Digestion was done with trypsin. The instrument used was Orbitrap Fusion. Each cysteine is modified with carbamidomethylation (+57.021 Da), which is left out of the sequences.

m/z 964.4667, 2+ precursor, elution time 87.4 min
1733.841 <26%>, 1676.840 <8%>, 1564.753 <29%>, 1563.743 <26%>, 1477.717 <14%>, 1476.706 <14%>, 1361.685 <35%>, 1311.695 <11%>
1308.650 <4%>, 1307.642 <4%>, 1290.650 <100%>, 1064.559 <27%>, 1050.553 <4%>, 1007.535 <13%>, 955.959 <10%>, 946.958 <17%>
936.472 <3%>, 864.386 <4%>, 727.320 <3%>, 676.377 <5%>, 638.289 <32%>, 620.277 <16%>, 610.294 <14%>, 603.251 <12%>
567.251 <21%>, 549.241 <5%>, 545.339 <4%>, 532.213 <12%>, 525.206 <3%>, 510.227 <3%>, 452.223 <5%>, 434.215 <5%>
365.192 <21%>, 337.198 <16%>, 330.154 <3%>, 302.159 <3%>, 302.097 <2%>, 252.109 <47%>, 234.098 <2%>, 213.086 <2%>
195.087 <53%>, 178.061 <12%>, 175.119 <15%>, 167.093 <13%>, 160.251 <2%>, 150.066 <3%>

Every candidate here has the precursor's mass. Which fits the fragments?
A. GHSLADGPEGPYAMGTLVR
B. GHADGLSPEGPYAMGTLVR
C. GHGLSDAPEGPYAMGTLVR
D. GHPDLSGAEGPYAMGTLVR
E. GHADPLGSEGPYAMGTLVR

Which one? C, GHGLSDAPEGPYAMGTLVR. b and y ions with a match: 10 for A, 10 for B, 18 for C, 8 for D and 8 for E.

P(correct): 99%
Fragment assignments:
ion	m/z
y1 +R	175.12
y5	545.34
y6 +M	676.38
y9 +PYA	1007.54
y10 +G	1064.56
y12 +PE	1290.65
y13 +A	1361.69
y14 +D	1476.71
y15 +S	1563.74
y16 +L	1676.84
y17 +G	1733.84
b2 +GH	195.09
b3 +G	252.11
b4 +L	365.19
b5 +S	452.22
b6 +D	567.25
b7 +A	638.29
b9 +PE	864.39
b3-H2O	234.10
b5-H2O	434.22
b6-H2O	549.24
b7-H2O	620.28
a2	167.09
a4	337.20
a7	610.29
prec-NH3^2+	955.96
y14 isotope	1477.72
y15 isotope	1564.75